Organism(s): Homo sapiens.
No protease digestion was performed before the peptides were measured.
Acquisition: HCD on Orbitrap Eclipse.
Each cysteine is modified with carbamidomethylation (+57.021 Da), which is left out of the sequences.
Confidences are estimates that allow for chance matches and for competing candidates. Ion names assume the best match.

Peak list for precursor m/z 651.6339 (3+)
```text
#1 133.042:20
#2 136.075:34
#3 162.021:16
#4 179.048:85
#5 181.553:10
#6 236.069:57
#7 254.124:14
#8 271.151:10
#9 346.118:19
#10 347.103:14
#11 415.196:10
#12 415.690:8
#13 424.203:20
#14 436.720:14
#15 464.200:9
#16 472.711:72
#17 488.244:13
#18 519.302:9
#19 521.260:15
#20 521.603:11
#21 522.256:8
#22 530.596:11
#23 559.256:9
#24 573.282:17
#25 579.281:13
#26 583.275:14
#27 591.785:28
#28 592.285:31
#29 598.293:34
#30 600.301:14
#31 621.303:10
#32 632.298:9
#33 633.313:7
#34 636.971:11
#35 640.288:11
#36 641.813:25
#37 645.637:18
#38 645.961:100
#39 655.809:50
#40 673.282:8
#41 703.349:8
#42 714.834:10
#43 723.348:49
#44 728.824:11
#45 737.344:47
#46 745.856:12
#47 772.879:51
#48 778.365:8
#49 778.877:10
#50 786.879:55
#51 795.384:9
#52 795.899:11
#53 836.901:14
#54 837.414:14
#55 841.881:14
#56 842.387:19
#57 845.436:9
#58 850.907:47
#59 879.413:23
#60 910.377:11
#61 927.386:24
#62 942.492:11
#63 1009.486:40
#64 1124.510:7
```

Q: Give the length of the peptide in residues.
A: It has 15 residues.

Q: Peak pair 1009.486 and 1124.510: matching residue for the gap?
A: Taking the difference yields 115.024, in agreement with aspartate (D), residue mass 115.027.

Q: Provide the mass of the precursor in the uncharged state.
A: Neutral mass = 3 × (m/z − 1.00728) = 1951.880 Da.

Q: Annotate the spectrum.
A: precursor-NH3^3 = 645.961, y1 = 179.048, b7^2 = 472.711, y2 = 236.069, b12-NH3^2 = 786.879, b10-NH3^2 = 655.809, b11-NH3^2 = 737.344, b13-NH3^2 = 850.907, y8 = 1009.486, imm. Y = 136.075, b9-NH3^2 isotope = 592.285, b9-NH3^2 = 591.785, b7-NH3 = 927.386, b14-NH3^2 = 879.413, imm. C(cam) = 133.042, y13^2 isotope = 842.387, y3-H2O = 346.118, precursor-H2O^3 = 645.637, b9^2 = 600.301, y3-NH3 = 347.103, y13^2 = 841.881, b2-NH3 = 254.124, b11^2 = 745.856, b2 = 271.151, b6^2 = 415.196, b7-NH3^2 = 464.200, b12^2 = 795.384, y10-NH3^2 = 632.298, b5 = 673.282, y9 = 1124.510

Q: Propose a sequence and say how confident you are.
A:
1. NRCQNRDVRQYVQGC (prob. 99%)

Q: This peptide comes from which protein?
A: Lysozyme C (LYZ, P61626), residues 132 to 146.

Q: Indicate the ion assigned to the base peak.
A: m/z 645.961 represents precursor-NH3^3, namely the whole peptide after loss of ammonia.